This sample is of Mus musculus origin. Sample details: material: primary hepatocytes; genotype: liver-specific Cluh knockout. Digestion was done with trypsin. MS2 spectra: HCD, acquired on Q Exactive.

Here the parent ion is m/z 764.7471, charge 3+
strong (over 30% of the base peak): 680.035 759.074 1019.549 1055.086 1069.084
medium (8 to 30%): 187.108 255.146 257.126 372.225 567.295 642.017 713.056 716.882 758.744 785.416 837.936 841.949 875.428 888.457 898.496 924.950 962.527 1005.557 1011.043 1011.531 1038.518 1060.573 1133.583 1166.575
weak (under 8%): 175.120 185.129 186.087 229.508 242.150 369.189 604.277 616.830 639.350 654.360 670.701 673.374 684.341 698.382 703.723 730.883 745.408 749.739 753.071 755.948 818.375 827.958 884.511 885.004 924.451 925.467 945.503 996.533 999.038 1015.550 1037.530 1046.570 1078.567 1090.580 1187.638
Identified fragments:
  255.15 y2 +VH
  369.19 y3 +N
  639.35 y10 2+
  1046.57 y17 2+
  1015.55 b9
  716.88 b12 2+ +NFR
  785.42 b13 2+ +H
  841.95 b14 2+ +L
  898.50 b15 2+ +L
  962.53 b16 2+ +Q
  1019.55 b17 2+ +N
  1069.08 b18 2+ +V
  1011.04 b17-NH3 2+
  1060.57 b18-NH3 2+
  758.74 precursor-H2O 3+
  759.07 precursor-NH3 3+
  187.11 SV internal
Possible identities:
1) ISTSVRELENFRHLLQNVH: 99%
Modifications: none
Matched intensity: 45%
Bond coverage: 9 of 18
Taxon: Mus musculus
Observed mass: 2291.219 Da
Probably mixed in: LQVEHTVTEEITDVDLVHAQIHVSEGR [z=4] - y1 175.12, b2 242.15, y6 684.34, b9 1037.53, y10 1133.58, b10 1166.58